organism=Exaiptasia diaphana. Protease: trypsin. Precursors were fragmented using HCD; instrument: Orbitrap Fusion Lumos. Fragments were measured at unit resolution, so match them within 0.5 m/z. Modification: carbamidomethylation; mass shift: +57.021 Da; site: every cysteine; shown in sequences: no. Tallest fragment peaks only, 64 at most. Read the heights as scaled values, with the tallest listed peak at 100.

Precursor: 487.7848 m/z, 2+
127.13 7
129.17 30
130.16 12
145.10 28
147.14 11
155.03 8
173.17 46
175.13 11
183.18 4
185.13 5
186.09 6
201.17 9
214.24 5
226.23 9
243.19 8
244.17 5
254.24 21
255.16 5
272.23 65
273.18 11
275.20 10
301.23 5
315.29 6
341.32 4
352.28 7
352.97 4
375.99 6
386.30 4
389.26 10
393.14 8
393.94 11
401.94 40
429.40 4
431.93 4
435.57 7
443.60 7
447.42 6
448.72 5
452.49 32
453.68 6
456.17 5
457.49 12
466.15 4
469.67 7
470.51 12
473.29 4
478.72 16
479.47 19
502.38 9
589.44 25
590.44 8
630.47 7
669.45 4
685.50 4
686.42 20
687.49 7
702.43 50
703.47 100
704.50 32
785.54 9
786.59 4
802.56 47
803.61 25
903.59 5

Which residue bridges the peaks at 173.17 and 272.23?
gap=99.06; residue=valine (V); residue mass=99.07

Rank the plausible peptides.
ATVNSLNKK
Posterior probability: 99%

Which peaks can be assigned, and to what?
703.47 is y6 | 272.23 is b3 | 802.56 is y7 | 173.17 is b2 | 401.94 is y7++ | 452.49 is y8++ | 704.50 is y6 isotope | 129.17 is y1-H2O | 145.10 is a2 | 589.44 is y5 | 803.61 is y7 isotope | 254.24 is b3-H2O | 686.42 is y6-NH3 | 478.72 is precursor-H2O++ | 147.14 is y1 | 389.26 is y3 | 275.20 is y2 | 785.54 is y7-NH3 | 502.38 is y4 | 155.03 is b2-H2O | 590.44 is y5 isotope | 352.28 is y6++ | 687.49 is y6-NH3 isotope | 903.59 is y8 | 456.17 is b5-NH3 | 685.50 is y6-H2O | 473.29 is b5 | 786.59 is y7-NH3 isotope | 386.30 is b4

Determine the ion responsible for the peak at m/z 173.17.
The ion observed at m/z 173.17 is b2. It represents the first 2 residues (AT), charge 1+.

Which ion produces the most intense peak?
The ion y6 accounts for m/z 703.47: the last 6 residues (NSLNKK), charge 1+.

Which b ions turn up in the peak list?
b2, b3, b4 and b5.